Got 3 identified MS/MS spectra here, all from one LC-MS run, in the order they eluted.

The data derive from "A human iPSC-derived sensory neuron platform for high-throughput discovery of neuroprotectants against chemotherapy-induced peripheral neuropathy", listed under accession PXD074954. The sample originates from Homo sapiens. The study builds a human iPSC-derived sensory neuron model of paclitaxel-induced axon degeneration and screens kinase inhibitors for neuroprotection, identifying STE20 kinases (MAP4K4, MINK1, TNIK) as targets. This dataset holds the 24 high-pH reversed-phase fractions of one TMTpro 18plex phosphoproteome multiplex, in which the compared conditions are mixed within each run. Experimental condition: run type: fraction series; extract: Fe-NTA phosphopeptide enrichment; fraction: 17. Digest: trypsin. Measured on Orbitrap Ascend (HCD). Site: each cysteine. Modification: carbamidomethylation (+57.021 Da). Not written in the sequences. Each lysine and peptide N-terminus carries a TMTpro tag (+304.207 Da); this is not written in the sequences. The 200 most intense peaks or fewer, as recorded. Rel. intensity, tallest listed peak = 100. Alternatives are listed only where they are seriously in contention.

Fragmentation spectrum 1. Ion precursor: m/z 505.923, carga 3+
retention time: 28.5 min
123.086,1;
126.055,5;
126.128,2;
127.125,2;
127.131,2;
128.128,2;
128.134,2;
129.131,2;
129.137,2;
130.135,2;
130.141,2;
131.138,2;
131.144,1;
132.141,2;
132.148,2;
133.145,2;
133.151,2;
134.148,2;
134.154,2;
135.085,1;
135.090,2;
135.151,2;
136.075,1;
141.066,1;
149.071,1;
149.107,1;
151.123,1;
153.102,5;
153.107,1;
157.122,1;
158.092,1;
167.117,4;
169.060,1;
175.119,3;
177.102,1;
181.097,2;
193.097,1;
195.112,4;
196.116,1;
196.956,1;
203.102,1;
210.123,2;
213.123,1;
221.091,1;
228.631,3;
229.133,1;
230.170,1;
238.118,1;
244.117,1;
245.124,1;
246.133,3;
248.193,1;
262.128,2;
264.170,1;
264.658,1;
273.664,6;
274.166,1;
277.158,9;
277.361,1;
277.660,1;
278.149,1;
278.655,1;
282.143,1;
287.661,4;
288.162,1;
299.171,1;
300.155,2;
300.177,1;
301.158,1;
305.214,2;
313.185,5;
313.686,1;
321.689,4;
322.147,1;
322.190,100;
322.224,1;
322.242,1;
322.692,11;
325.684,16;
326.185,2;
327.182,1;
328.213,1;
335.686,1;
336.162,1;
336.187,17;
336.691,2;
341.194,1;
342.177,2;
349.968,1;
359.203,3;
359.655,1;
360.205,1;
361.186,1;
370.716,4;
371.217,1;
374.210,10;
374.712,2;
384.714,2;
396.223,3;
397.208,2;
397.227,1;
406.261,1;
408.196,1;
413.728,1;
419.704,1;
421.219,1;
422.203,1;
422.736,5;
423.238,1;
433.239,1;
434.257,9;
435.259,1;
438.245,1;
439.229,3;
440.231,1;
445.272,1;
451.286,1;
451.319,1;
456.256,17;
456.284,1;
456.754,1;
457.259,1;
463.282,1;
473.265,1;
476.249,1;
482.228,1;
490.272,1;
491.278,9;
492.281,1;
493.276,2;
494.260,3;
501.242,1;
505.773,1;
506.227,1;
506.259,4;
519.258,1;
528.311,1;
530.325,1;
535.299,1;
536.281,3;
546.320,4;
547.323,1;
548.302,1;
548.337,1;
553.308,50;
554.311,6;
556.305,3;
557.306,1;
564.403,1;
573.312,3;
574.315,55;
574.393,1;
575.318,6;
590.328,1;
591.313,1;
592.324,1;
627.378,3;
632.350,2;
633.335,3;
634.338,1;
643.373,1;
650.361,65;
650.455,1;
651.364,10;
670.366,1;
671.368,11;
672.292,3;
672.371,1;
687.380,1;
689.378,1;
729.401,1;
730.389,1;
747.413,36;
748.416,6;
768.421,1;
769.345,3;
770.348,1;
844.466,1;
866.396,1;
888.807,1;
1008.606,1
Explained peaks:
175.12,y(1) +R
359.20,y(3) +PS
456.26,y(4) +P
228.63,y(4) 2+
553.31,y(5) +P
277.16,y(5) 2+
650.36,y(6) +P
325.68,y(6) 2+
747.41,y(7) +P
374.21,y(7) 2+
844.47,y(8) +P
422.74,y(8) 2+
434.26,b(1) +E
491.28,b(2) +G
672.29,b(3) +T[Phospho]
769.35,b(4) +P
866.40,b(5) +P
158.09,y(1)-NH3
245.12,y(2)-NH3
341.19,y(3)-H2O
342.18,y(3)-NH3
438.25,y(4)-H2O
439.23,y(4)-NH3
535.30,y(5)-H2O
536.28,y(5)-NH3
632.35,y(6)-H2O
633.34,y(6)-NH3
729.40,y(7)-H2O
730.39,y(7)-NH3
413.73,y(8)-H2O 2+
574.32,b(3)-H3PO4
671.37,b(4)-H3PO4
768.42,b(5)-H3PO4
406.26,a(1)
463.28,a(2)
473.27,prec-H3PO4 3+
167.12,int(PP-CO)
195.11,int(PP)
282.14,int(PPS)
476.25,int(PPPPS)
305.21,intact tag
126.13,reporter ion
127.13,reporter ion
127.13,reporter ion
128.13,reporter ion
128.13,reporter ion
129.13,reporter ion
129.14,reporter ion
130.14,reporter ion
130.14,reporter ion
131.14,reporter ion
131.14,reporter ion
132.14,reporter ion
132.15,reporter ion
133.15,reporter ion
133.15,reporter ion
134.15,reporter ion
134.15,reporter ion
135.15,reporter ion
196.12,int(PP) iso1
229.13,y(4) 2+ iso1
277.66,y(5) 2+ iso1
326.19,y(6) 2+ iso1
360.21,y(3) iso1
374.71,y(7) 2+ iso1
423.24,y(8) 2+ iso1
435.26,b(1) iso1
440.23,y(4)-NH3 iso1
457.26,y(4) iso1
492.28,b(2) iso1
554.31,y(5) iso1
575.32,b(3)-H3PO4 iso1
634.34,y(6)-NH3 iso1
651.36,y(6) iso1
672.37,b(4)-H3PO4 iso1
748.42,y(7) iso1
770.35,b(4) iso1
Candidate: EGT[Phospho]PPPPPPSR (near certain, 99%)
Molecular formula: C58[13C]7H104N15[15N]2O22P
Explained intensity: 63%
Taxon: Homo sapiens

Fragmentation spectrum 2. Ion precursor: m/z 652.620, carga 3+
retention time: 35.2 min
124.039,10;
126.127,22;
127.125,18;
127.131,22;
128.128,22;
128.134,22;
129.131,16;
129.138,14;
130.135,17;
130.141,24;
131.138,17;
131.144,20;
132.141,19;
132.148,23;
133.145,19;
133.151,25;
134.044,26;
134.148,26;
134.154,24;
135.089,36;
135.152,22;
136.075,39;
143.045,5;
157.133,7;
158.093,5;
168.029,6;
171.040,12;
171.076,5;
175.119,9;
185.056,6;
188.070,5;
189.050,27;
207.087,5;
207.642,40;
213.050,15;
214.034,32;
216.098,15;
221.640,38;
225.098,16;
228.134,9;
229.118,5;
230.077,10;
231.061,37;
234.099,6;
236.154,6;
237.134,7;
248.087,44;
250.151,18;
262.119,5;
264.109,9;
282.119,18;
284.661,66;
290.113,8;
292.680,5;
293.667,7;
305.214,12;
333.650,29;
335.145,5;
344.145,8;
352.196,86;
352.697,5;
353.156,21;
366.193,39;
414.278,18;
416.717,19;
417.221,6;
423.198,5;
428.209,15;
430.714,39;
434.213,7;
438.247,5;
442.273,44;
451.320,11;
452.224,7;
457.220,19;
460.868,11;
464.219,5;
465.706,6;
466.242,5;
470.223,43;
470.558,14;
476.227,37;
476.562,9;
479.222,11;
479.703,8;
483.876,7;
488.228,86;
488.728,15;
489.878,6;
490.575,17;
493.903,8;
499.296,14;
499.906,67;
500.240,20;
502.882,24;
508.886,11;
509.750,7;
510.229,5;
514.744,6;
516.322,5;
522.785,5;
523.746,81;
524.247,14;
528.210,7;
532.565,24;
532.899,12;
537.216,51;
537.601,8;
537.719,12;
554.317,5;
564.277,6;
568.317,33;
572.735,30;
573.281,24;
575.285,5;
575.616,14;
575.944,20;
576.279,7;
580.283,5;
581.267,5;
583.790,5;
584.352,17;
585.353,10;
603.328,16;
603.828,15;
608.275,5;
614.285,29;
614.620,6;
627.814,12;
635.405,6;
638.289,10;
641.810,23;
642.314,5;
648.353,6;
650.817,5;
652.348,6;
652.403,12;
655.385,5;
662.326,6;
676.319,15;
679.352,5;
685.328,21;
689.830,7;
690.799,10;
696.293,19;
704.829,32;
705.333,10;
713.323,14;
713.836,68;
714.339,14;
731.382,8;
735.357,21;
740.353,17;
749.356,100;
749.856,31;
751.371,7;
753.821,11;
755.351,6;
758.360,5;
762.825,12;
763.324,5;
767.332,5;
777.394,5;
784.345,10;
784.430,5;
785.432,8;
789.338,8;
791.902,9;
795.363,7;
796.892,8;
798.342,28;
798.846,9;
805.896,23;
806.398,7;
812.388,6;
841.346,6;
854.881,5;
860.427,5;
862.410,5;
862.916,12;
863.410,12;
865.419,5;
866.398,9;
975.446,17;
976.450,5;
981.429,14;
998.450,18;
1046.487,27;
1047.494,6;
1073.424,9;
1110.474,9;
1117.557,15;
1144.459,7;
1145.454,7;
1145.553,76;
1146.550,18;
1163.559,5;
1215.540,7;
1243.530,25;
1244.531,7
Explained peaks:
248.09,y(2) +ND
713.32,y(7)
812.39,y(8) +V
998.45,y(10) +DA
442.27,b(1) +H
221.64,b(1) 2+
499.30,b(2) +G
250.15,b(2) 2+
333.65,b(3) 2+ +S[Phospho]
479.70,b(5) 2+ +YE
1073.42,b(6) +D
537.22,b(6) 2+
1144.46,b(7) +A
572.74,b(7) 2+
1243.53,b(8) +V
690.80,b(9) 2+ +H
762.83,b(11) 2+ +SG
798.34,b(12) 2+ +A
854.88,b(13) 2+ +L
230.08,y(2)-H2O
231.06,y(2)-NH3
344.15,y(3)-NH3
696.29,y(7)-NH3
795.36,y(8)-NH3
865.42,y(9)-H2O
866.40,y(9)-NH3
981.43,y(10)-NH3
1110.47,y(11)-NH3
568.32,b(3)-H3PO4
284.66,b(3)-H3PO4 2+
731.38,b(4)-H3PO4
366.19,b(4)-H3PO4 2+
860.43,b(5)-H3PO4
430.71,b(5)-H3PO4 2+
975.45,b(6)-H3PO4
488.23,b(6)-H3PO4 2+
528.21,b(6)-H2O 2+
1046.49,b(7)-H3PO4
523.75,b(7)-H3PO4 2+
1145.55,b(8)-H3PO4
573.28,b(8)-H3PO4 2+
641.81,b(9)-H3PO4 2+
685.33,b(10)-H3PO4 2+
713.84,b(11)-H3PO4 2+
753.82,b(11)-H2O 2+
749.36,b(12)-H3PO4 2+
789.34,b(12)-H2O 2+
805.90,b(13)-H3PO4 2+
862.92,b(14)-H3PO4 2+
414.28,a(1)
1215.54,a(8)
207.09,int(HS-H2O)
216.10,int(SGA)
225.10,int(HS)
228.13,int(LN)
237.13,int(VH)
264.11,int(HSG-H2O)
282.12,int(HSG)
353.16,int(HSGA)
423.20,int(DAVH)
136.08,Y immonium
305.21,intact tag
126.13,reporter ion
127.13,reporter ion
127.13,reporter ion
128.13,reporter ion
128.13,reporter ion
129.13,reporter ion
129.14,reporter ion
130.14,reporter ion
130.14,reporter ion
131.14,reporter ion
131.14,reporter ion
132.14,reporter ion
132.15,reporter ion
133.15,reporter ion
133.15,reporter ion
134.15,reporter ion
134.15,reporter ion
135.15,reporter ion
488.73,b(6)-H3PO4 2+ iso1
524.25,b(7)-H3PO4 2+ iso1
537.72,b(6) 2+ iso1
642.31,b(9)-H3PO4 2+ iso1
714.34,b(11)-H3PO4 2+ iso1
749.86,b(12)-H3PO4 2+ iso1
763.32,b(11) 2+ iso1
798.85,b(12) 2+ iso1
806.40,b(13)-H3PO4 2+ iso1
863.41,b(14)-H3PO4 2+ iso1
976.45,b(6)-H3PO4 iso1
1047.49,b(7)-H3PO4 iso1
1145.45,b(7) iso1
1146.55,b(8)-H3PO4 iso1
1244.53,b(8) iso1
Candidate: HGS[Phospho]YEDAVHSGALND (near certain, 99%)
Molecular formula: C73[13C]7H120N21[15N]2O32P
Explained intensity: 61%
Taxon: Homo sapiens

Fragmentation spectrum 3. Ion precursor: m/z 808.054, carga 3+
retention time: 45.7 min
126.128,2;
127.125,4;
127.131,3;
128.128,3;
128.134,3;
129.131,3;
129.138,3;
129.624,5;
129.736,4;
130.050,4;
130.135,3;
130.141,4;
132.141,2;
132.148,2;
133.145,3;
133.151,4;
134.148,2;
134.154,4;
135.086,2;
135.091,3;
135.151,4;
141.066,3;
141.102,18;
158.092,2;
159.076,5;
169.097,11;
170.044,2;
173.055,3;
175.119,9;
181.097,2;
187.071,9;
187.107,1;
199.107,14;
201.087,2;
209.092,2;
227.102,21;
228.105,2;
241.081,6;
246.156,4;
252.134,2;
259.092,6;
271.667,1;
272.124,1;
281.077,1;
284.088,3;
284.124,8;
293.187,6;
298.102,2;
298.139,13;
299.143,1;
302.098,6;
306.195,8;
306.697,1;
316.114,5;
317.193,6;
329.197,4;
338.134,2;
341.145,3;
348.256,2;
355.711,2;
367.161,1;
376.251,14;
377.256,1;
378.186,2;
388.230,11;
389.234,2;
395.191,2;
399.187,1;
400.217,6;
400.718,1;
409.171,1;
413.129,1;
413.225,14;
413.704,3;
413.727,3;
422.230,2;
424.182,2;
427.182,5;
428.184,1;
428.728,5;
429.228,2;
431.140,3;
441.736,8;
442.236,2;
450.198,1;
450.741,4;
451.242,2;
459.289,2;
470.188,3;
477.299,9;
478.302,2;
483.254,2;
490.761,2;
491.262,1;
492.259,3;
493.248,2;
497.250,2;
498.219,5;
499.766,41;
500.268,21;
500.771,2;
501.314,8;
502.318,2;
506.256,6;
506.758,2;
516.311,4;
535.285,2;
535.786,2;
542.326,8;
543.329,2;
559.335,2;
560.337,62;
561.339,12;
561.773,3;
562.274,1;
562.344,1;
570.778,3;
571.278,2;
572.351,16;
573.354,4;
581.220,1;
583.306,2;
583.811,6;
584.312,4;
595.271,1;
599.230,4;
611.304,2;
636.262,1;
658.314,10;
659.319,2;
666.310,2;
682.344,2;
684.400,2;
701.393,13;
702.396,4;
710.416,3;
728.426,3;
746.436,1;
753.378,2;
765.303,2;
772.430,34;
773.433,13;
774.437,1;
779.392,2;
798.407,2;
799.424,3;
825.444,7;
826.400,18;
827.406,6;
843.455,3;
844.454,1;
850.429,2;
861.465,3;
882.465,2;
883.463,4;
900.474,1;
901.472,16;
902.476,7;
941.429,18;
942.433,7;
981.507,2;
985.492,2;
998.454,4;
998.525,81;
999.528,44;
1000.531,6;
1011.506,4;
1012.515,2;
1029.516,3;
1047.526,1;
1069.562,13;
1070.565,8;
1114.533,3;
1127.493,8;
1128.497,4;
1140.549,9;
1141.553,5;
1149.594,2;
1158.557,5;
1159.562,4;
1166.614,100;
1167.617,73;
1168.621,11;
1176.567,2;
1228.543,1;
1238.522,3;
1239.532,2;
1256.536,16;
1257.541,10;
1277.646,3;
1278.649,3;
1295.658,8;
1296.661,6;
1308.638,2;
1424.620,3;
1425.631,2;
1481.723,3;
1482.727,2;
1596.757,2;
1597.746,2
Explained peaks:
175.12,y(1) +R
246.16,y(2) +A
317.19,y(3) +A
388.23,y(4) +A
501.31,y(5) +L
572.35,y(6) +A
701.39,y(7) +E
772.43,y(8) +A
901.47,y(9) +E
998.53,y(10) +P
499.77,y(10) 2+
1069.56,y(11) +A
535.29,y(11) 2+
1166.61,y(12) +P
583.81,y(12) 2+
1295.66,y(13) +E
1481.72,y(15) +GE
1596.76,y(16) +D
376.25,b(1) +A
477.30,b(2) +T
658.31,b(3) +T[Phospho]
826.40,b(5) +PA
941.43,b(6) +D
998.45,b(7) +G
1127.49,b(8) +E
1256.54,b(9) +E
1424.62,b(11) +PA
158.09,y(1)-NH3
883.46,y(9)-H2O
981.51,y(10)-NH3
490.76,y(10)-H2O 2+
1149.59,y(12)-NH3
1277.65,y(13)-H2O
459.29,b(2)-H2O
560.34,b(3)-H3PO4
728.43,b(5)-H3PO4
843.46,b(6)-H3PO4
900.47,b(7)-H3PO4
1029.52,b(8)-H3PO4
1158.56,b(9)-H3PO4
1238.52,b(9)-H2O
348.26,a(1)
798.41,a(5)
1228.54,a(9)
141.10,int(PA-CO)
159.08,int(AD-CO)
169.10,int(PA)
173.06,int(DG)
187.07,int(AD)
199.11,int(EP-CO)
201.09,int(EA)
209.09,int(EP-H2O)
227.10,int(EP)
241.08,int(EE-H2O)
259.09,int(EE)
272.12,int(AEA)
284.09,int(DGE-H2O)
284.12,int(PAD)
298.10,int(GEE-H2O)
298.14,int(EPA)
302.10,int(DGE)
316.11,int(GEE)
341.15,int(PADG)
395.19,int(EPAP)
427.18,int(EEPA)
431.14,int(DGEE)
470.19,int(PADGE)
498.22,int(PEAEA)
595.27,int(PAPEAE)
599.23,int(PADGEE)
611.30,int(PEAEAL)
126.13,reporter ion
127.13,reporter ion
127.13,reporter ion
128.13,reporter ion
128.13,reporter ion
129.13,reporter ion
129.14,reporter ion
130.14,reporter ion
130.14,reporter ion
132.14,reporter ion
132.15,reporter ion
133.15,reporter ion
133.15,reporter ion
134.15,reporter ion
134.15,reporter ion
135.15,reporter ion
228.11,int(EP) iso1
299.14,int(EPA) iso1
377.26,b(1) iso1
389.23,y(4) iso1
428.18,int(EEPA) iso1
478.30,b(2) iso1
491.26,y(10)-H2O 2+ iso1
500.27,y(10) 2+ iso1
500.77,y(10) 2+ iso2
502.32,y(5) iso1
535.79,y(11) 2+ iso1
561.34,b(3)-H3PO4 iso1
562.34,b(3)-H3PO4 iso2
573.35,y(6) iso1
584.31,y(12) 2+ iso1
659.32,b(3) iso1
702.40,y(7) iso1
773.43,y(8) iso1
774.44,y(8) iso2
827.41,b(5) iso1
844.45,b(6)-H3PO4 iso1
902.48,y(9) iso1
942.43,b(6) iso1
999.53,y(10) iso1
1000.53,y(10) iso2
1070.57,y(11) iso1
1128.50,b(8) iso1
1159.56,b(9)-H3PO4 iso1
1167.62,y(12) iso1
1168.62,y(12) iso2
1239.53,b(9)-H2O iso1
1257.54,b(9) iso1
1278.65,y(13)-H2O iso1
1296.66,y(13) iso1
1425.63,b(11) iso1
1482.73,y(15) iso1
Candidate: ATT[Phospho]PADGEEPAPEAEALAAAR (near certain, 98%)
Molecular formula: C93[13C]7H162N25[15N]2O40P
Explained intensity: 82%
Taxon: Homo sapiens